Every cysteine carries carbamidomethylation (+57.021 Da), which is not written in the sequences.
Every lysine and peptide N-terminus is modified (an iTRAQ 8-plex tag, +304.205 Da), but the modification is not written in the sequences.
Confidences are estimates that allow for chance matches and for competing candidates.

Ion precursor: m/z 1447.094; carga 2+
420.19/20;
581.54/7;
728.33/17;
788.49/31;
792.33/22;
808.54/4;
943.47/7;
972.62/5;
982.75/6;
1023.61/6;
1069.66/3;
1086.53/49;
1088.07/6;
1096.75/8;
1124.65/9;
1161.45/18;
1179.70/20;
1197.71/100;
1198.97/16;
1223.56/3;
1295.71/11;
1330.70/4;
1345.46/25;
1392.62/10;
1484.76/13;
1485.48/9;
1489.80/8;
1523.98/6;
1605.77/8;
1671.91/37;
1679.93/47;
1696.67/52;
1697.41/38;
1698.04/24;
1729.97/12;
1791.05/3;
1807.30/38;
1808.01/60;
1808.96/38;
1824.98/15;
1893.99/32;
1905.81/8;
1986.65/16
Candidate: DCSSCGDHFNPDGASHGGPQDTDR
Assignment confidence: high, 90%
Bonds covered: 9 of 23
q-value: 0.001
Protein match: Copper chaperone for superoxide dismutase (Ccs, Q9JK72)
Position in protein: 140-163
Measured neutral mass: 2892.173 Da
Residues the ladder does not order: C2-D7, P11-D12, G13-A14, H16-G17, G18-R24
Peak labels:
1197.71: y12
1808.01: y17
1696.67: b12
1086.53: b7
1808.96: y17 iso1
1893.99: b15-H2O
788.49: y7
1179.70: y12-H2O
420.19: b1
1824.98: b14
1484.76: b10
1295.71: y13-NH3
1392.62: y14-NH3
1905.81: y18-NH3
943.47: a6
1523.98: y15
982.75: y9
1223.56: b8
1069.66: y10
1791.05: y17-NH3

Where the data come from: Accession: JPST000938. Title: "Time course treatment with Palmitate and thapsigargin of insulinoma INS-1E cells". The sample under study is from Rattus rattus. Recorded for this sample: material: INS-1E insulinoma cells; strain: INS-1E. Protease used: trypsin. Fragmentation by CID; spectra measured on LTQ Orbitrap Velos. Fragment m/z values are accurate only to about 0.5.